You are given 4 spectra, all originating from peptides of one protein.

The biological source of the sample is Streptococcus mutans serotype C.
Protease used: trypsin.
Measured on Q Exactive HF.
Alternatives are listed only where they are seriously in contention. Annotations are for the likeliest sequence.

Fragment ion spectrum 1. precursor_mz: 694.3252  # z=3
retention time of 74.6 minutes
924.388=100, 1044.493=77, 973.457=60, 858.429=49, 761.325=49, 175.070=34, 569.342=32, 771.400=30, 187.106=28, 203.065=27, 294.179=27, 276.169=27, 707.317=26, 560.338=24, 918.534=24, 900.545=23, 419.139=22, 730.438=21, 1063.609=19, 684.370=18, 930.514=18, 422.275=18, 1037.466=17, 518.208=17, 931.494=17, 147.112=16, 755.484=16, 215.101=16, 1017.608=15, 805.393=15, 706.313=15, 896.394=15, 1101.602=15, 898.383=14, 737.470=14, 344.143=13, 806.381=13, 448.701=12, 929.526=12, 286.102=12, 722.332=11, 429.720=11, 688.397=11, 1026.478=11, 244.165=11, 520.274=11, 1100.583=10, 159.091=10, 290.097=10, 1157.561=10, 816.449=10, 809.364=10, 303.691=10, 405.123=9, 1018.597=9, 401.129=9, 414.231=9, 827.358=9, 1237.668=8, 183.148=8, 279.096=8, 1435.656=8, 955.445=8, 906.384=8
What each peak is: b8 (924.388); y9 (1044.493); y8 (973.457); y7 (858.429); b7 (761.325); a2 (175.070); y4 (569.342); y6 (771.400); int. DV-28 (187.106); b2 (203.065); y2 (294.179); y2-18 (276.169); b4 (419.139); y5 (684.370); y3 (422.275); b9 (1037.466); b5 (518.208); y1 (147.112); int. DV (215.101); a8 (896.394); b3-18 (286.102); y7(2+) (429.720); y9-18 (1026.478); int. KDYI (520.274); int. DSS (290.097); int. DSSD (405.123); b4-18 (401.129); int. DY (279.096); y12 (1435.656); y8-18 (955.445); b8-18 (906.384)
Best match: DSTDVKDYIADSSDFKFK
P(correct): 0.99

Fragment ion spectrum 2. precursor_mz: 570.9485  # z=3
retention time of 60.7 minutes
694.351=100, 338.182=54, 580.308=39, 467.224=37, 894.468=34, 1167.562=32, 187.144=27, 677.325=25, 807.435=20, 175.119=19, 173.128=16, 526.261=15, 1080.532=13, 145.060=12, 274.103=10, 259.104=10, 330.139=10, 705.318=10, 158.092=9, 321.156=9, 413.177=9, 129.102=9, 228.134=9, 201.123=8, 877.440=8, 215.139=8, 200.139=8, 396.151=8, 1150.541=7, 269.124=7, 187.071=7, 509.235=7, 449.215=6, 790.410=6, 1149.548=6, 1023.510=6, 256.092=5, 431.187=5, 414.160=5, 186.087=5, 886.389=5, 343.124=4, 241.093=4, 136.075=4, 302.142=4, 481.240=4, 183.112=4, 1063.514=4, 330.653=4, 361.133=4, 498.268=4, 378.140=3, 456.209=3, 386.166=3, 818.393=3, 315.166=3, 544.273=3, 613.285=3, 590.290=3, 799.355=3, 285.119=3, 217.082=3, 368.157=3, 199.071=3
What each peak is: y5 (694.351); y2 (338.182); y4 (580.308); y3 (467.224); y7 (894.468); y10 (1167.562); int. TI-28 (187.144); y5-17 (677.325); y6 (807.435); y1 (175.119); int. IS-28 (173.128); b6-18 (526.261); y9 (1080.532); b2 (145.060); int. SGE (274.103); b3 (259.104); b4 (330.139); y1-17 (158.092); y2-17 (321.156); b5-18 (413.177); int. LN (228.134); int. IS (201.123); y7-17 (877.440); int. TI (215.139); int. LN-28 (200.139); y10-17 (1150.541); int. GE (187.071); y3-18 (449.215); y6-17 (790.410); y10-18 (1149.548); y8 (1023.510); int. SGE-18 (256.092); b5 (431.187); b5-17 (414.160); int. NA (186.087); b10-18 (886.389); b3-18 (241.093); Imm-Y (136.075); int. IS-18 (183.112); int. SGES (361.133); y15-18(2+) (818.393); int. SLN (315.166); b6 (544.273); b9-18 (799.355); int. ES (217.082); int. ES-18 (199.071)
Best match: GSNATISGESLNLEYR
P(correct): 0.99

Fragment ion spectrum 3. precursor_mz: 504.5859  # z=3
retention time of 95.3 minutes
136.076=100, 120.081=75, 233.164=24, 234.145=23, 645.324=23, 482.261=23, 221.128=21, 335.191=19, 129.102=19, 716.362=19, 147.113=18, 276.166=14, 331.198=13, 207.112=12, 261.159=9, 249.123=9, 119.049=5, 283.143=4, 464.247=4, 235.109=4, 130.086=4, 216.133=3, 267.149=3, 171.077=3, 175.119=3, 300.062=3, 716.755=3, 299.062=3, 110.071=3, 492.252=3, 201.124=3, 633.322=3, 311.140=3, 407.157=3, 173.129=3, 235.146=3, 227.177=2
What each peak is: Imm-Y (136.076); Imm-F (120.081); a2 (233.164); y2 (234.145); y5 (645.324); y4 (482.261); int. FT-28 (221.128); y3 (335.191); y1-18 (129.102); y6 (716.362); y1 (147.113); int. YA-28 (207.112); b2 (261.159); int. FT (249.123); int. YF-28 (283.143); y4-18 (464.247); int. YA (235.109); y1-17 (130.086); y2-18 (216.133); int. LS (201.124); b6 (633.322); int. YF (311.140); int. DGYA (407.157); int. LS-28 (173.129); int. IL (227.177)
Best match: FILSDGYAYFTSK
P(correct): 0.99

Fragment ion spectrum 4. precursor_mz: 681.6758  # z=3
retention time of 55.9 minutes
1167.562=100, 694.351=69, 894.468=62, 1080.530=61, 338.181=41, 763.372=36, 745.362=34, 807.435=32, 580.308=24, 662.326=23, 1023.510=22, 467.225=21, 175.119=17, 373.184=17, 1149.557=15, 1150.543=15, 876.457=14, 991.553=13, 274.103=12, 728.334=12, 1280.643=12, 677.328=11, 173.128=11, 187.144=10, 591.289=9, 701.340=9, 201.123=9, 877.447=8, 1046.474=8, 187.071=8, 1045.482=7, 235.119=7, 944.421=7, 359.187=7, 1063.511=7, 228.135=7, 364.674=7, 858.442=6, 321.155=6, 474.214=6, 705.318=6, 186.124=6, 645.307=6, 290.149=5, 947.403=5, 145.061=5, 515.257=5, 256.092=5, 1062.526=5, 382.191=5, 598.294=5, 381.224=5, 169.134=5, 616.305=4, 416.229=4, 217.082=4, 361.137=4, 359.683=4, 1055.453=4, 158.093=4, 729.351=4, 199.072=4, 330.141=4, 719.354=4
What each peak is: y10 (1167.562); y5 (694.351); y7 (894.468); y9 (1080.530); y2 (338.181); b8 (763.372); b8-18 (745.362); y6 (807.435); y4 (580.308); b7 (662.326); y8 (1023.510); y3 (467.225); y1 (175.119); b4-17 (373.184); b12 (1149.557); y10-17 (1150.543); b9 (876.457); int. SGE (274.103); y11 (1280.643); y5-17 (677.328); int. IS-28 (173.128); b6 (591.289); int. IS (201.123); y7-17 (877.447); int. GE (187.071); y9-17 (1063.511); int. LN (228.135); b9-18 (858.442); y2-17 (321.155); int. GK (186.124); int. GS (145.061); int. SGE-18 (256.092); y9-18 (1062.526); b8(2+) (382.191); int. ES (217.082); int. SGES (361.137); y1-17 (158.093); int. ES-18 (199.072); int. GSNA (330.141)
Best match: FGKGSNATISGESLNLEYR
P(correct): 0.99

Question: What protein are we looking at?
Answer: MFS transporter (IGS65_006205, A0AAX1K0G0).

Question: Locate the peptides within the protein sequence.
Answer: DSTDVKDYIADSSDFKFK (209-226), FGKGSNATISGESLNLEYR (255-273), GSNATISGESLNLEYR (258-273), FILSDGYAYFTSK (296-308).

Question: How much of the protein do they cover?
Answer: They account for 50 of the protein's 411 residues (12%).